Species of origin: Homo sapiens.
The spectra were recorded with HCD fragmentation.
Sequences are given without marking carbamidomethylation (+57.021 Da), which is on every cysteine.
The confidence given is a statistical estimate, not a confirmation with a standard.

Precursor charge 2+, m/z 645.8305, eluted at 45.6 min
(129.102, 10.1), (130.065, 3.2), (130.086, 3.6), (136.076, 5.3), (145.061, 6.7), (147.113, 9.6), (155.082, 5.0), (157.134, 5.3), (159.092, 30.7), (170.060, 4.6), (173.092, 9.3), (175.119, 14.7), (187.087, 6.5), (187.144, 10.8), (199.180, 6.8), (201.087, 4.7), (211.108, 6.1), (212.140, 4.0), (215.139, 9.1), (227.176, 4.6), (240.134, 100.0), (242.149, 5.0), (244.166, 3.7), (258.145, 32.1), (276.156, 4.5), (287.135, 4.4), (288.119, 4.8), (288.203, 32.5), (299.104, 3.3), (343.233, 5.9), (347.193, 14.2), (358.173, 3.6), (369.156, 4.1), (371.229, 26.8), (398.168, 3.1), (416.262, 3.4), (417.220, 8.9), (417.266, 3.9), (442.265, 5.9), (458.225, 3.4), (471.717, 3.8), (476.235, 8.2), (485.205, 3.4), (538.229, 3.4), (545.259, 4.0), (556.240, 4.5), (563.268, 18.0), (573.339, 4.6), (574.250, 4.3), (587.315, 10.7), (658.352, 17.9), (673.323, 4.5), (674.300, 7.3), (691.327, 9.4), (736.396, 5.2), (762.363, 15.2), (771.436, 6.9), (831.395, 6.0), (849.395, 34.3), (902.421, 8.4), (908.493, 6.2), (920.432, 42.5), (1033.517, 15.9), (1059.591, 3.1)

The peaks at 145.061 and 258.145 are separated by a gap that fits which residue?
Gap 113.084: leucine or isoleucine (L/I), residue mass 113.084.

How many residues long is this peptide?
12 residues long.

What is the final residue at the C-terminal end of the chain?
K = lysine.

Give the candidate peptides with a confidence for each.
(carb)-TLLASAQSEAEK
ID confidence: 0.99

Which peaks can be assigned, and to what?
{"y1-H2O": 129.10, "y1-NH3": 130.09, "b1": 145.06, "y1": 147.11, "int(EA-CO)": 173.09, "int(LL-CO)": 199.18, "int(EA)": 201.09, "int(LL)": 227.18, "b2-H2O": 240.13, "b2": 258.15, "y2": 276.16, "int(SAQ)": 287.14, "int(SEA)": 288.12, "a3": 343.23, "y3": 347.19, "int(ASAQ)": 358.17, "b3": 371.23, "b4": 442.27, "y4-H2O": 458.23, "y4": 476.24, "y5-H2O": 545.26, "y5": 563.27, "y6-NH3": 674.30, "y6": 691.33, "y7": 762.36, "y8": 849.40, "y9-H2O": 902.42, "y9": 920.43, "y10": 1033.52}

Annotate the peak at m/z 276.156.
m/z 276.156 is y2: the last 2 residues (EK), charge 1+.

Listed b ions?
b1, b2, b3 and b4.

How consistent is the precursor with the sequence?
Expected m/z 645.8304; deviation +0.1 ppm.